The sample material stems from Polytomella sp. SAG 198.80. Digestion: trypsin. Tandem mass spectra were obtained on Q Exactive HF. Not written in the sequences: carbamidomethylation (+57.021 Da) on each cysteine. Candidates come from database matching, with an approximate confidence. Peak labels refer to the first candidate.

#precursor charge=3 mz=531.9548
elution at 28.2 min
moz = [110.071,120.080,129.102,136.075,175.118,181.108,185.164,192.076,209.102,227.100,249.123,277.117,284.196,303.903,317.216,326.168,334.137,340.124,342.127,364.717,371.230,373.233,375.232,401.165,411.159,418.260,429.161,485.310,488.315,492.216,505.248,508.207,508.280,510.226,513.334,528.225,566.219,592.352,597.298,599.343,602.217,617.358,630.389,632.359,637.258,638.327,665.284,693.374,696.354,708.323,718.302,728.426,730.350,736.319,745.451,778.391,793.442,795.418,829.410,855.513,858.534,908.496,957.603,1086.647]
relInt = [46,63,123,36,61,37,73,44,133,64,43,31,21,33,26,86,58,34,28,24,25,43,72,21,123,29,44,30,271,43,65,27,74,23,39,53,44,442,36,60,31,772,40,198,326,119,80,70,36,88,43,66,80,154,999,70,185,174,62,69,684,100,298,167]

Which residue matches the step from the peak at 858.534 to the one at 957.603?
The distance between the peaks is 99.069, which fits the residue mass of valine (V), 99.068.

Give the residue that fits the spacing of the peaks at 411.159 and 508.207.
The gap equals 97.048 and corresponds to proline (P), which has a residue mass of 97.053.

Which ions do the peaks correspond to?
y1 +R 175.118 | y3 +LS 375.232 | y4 +I 488.315 | y5 +E 617.358 | y6 +K 745.451 | y6²⁺ 373.233 | y7 +I 858.534 | y8 +V 957.603 | y9 +E 1086.647 | y10²⁺ +P 592.352 | y12²⁺ +SD 693.374 | b2 +AH 209.102 | b4 +SD 411.159 | b5 +P 508.207 | b6 +E 637.258 | b7 +V 736.319 | y5-H2O 599.343 | y6-NH3 728.426 | y6-NH3²⁺ 364.717 | a2 181.108 | a7 708.323 | int. PE 227.100 | int. PEV 326.168 | int. HSD 340.124 | int. DPE 342.127 | int. SDPE 429.161 | imm. H 110.071

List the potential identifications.
1) AHSDPEVIKEILSR, probability 0.99

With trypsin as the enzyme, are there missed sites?
1, after K9.

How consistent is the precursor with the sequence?
The error is -6.0 ppm relative to the theoretical m/z of 531.9580.

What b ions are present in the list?
b2, b4, b5, b6 and b7.